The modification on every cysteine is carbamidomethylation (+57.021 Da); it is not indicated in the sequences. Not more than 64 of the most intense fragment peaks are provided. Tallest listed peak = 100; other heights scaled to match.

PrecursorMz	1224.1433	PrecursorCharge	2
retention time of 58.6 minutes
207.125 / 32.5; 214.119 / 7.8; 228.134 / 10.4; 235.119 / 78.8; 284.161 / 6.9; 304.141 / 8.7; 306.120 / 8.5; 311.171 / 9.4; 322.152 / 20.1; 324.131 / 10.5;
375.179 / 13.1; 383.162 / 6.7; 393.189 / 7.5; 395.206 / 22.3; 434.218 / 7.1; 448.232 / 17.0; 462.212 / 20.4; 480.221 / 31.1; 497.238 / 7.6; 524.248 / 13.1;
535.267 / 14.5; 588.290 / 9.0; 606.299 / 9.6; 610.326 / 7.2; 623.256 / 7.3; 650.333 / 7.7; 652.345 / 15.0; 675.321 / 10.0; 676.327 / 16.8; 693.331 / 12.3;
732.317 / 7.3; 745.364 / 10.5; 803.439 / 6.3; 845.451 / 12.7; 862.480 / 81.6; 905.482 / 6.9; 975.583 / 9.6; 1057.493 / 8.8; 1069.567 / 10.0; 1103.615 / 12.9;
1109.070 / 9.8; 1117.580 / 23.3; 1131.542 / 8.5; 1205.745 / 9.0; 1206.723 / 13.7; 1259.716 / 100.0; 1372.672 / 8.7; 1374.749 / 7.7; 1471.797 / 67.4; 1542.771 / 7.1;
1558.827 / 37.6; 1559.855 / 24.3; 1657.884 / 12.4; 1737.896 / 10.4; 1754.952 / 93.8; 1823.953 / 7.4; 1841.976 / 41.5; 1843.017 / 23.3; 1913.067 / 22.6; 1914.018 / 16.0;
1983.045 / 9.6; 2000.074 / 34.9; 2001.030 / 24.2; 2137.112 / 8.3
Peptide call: [Carbamyl]-GIPHSASPVSPDGVQIPLKEYGR (prob. 90%)
Elemental formula: C108H171N31O34; Theoretical neutral mass: 2446.2605 Da; Error: +4.7 ppm; Bonds covered: 16 of 22; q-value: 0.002; Measured neutral mass: 2446.272 Da
Fragment annotation:
207.13: int(PH-28)
214.12: b2
228.13: int(VQ)
235.12: int(PH)
284.16: int(SPV)
304.14: int(PHS-18)
311.17: b3
322.15: int(PHS)
393.19: int(PHSA)
395.21: y3
448.23: b4
480.22: int(PHSAS)
497.24: int(PDGVQ)
524.25: y4
535.27: b5
588.29: b6-18
606.30: b6
610.33: int(PDGVQI)
652.35: y5
675.32: b7-18
693.33: b7
845.45: y7-17
862.48: y7
1103.62: y9
1109.07: y21-17(2+)
1117.58: y21(2+)
1259.72: y11
1374.75: y12
1471.80: y13
1558.83: y14
1657.88: y15
1737.90: y16-17
1754.95: y16
1823.95: y17-18
1841.98: y17
1983.05: y19-17
2000.07: y19
2137.11: y20

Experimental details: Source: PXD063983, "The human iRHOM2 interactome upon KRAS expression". Taxonomy: Homo sapiens. Peptides were produced with trypsin as the protease. Instrument and fragmentation method: Q Exactive, HCD.